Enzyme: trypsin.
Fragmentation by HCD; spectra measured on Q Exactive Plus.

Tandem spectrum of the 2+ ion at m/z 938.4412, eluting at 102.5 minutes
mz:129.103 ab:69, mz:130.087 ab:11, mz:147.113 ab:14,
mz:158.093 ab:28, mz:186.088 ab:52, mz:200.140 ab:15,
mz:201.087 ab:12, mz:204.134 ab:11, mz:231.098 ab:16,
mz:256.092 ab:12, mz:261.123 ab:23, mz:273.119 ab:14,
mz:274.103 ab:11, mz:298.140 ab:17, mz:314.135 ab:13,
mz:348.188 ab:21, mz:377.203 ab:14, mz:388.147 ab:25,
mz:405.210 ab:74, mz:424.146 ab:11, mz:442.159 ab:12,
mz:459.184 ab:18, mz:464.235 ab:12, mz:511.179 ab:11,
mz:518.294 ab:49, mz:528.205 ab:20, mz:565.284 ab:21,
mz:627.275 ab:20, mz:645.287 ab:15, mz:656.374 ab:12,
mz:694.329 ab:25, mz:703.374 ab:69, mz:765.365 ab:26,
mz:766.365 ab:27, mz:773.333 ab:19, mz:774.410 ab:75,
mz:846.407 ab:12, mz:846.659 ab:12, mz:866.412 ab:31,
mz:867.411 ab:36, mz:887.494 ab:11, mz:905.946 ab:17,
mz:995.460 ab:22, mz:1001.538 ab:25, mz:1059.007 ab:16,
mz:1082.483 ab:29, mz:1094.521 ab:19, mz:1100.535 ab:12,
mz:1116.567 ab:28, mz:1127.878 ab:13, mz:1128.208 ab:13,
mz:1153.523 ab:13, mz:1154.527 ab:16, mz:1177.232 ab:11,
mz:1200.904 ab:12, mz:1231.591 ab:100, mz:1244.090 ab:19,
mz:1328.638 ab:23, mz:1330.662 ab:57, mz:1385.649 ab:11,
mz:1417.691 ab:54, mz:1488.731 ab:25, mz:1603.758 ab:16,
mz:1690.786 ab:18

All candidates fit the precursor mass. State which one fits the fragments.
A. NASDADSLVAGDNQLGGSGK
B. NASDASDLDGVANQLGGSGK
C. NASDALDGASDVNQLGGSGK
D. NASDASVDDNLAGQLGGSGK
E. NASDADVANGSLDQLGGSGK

Option: D; peptide: NASDASVDDNLAGQLGGSGK. Matched b and y ions per candidate: 13 for A, 14 for B, 13 for C, 21 for D and 13 for E.

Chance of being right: 99%
Marked peaks:
y13 1231.591
y9 774.410
y5 405.210
y1-H2O 129.103
y8 703.374
y14 1330.662
y15 1417.691
b2 186.088
y6 518.294
y12 1116.567
a2 158.093
b4 388.147
y11 1001.538
y16 1488.731
y4 348.188
b7-H2O 627.275
b6-H2O 528.205
b5 459.184
y18 1690.786
y17 1603.758
b7 645.287
y1 147.113
b3 273.119
b3-NH3 256.092
b5-NH3 442.159
internal ASD 274.103
y10 887.494
y2 204.134
y1-NH3 130.087